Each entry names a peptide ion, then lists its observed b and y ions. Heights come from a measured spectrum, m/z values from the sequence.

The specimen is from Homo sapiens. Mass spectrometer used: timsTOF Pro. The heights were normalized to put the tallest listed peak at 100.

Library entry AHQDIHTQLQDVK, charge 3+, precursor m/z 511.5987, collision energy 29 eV
[
246.181=17 y2
351.670=38 b6(2+)
452.189=43 b4
466.223=73 b8(2+)
484.762=36 y8(2+)
489.267=27 y4
565.273=40 b5
602.351=12 y5
644.307=20 b11(2+)
831.457=100 y7
968.516=14 y8
1044.522=15 b9
]

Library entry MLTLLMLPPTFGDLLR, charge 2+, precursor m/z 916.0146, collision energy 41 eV
[
346.180=9 b3
401.287=9 y3
459.264=11 b4
516.314=3 y4
572.348=73 b5
573.336=4 y5
703.388=34 b6
720.404=10 y6
816.472=21 b7
821.452=7 y7
913.525=8 b8
918.504=7 y8
1015.557=100 y9
1128.641=19 y10
1259.682=20 y11
1315.715=3 b12
1372.766=14 y12
1656.910=1 b15
]

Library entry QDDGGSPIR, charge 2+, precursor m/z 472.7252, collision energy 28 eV
[
288.203=39 y2
385.256=41 y3
472.288=55 y4
473.163=76 b5
529.309=56 y5
586.331=96 y6
701.358=100 y7
816.385=33 y8
]

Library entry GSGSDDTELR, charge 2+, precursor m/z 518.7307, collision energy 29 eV
[
288.203=76 y2
518.293=54 y4
633.320=100 y5
748.347=78 y6
835.379=51 y7
892.401=74 y8
]

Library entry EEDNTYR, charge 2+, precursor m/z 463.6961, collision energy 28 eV
[
338.182=57 y2
439.230=100 y3
553.273=44 y4
668.300=41 y5
797.342=38 y6
]

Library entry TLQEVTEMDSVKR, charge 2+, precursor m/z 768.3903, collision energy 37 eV
[
303.214=34 y2
343.198=52 b3
472.240=66 b4
489.314=100 y4
604.341=41 y5
735.382=31 y6
801.399=39 b7
864.424=47 y7
965.472=30 y8
1064.541=72 y9
1134.498=20 b10
1193.583=37 y10
1321.642=37 y11
]

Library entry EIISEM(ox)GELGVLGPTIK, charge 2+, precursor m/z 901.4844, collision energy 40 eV
[
356.218=100 b3
515.319=41 y5
628.403=60 y6
719.328=36 b6
727.471=44 y7
776.349=47 b7
784.493=58 y8
897.577=36 y9
905.392=33 b8
1083.641=47 y11
1174.566=26 b11
1446.751=18 y14
]

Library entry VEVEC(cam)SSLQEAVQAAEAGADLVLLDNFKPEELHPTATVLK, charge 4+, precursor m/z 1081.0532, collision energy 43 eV
[
617.260=53 b5
704.292=71 b6
729.451=100 y7
791.324=50 b7
862.473=99 y15(2+)
904.408=44 b8
976.528=69 y17(2+)
1161.509=89 b10
1232.546=39 b11
1331.615=53 b12
1334.731=50 y12
1431.766=69 y27(2+)
1530.710=47 b14
]

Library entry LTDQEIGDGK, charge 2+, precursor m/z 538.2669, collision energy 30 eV
[
376.183=92 y4
489.267=61 y5
618.309=31 y6
746.368=44 y7
861.395=100 y8
962.443=38 y9
]

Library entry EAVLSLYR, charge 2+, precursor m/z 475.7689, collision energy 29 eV
[
451.266=31 y3
538.298=100 y4
651.382=63 y5
750.451=100 y6
821.488=24 y7
]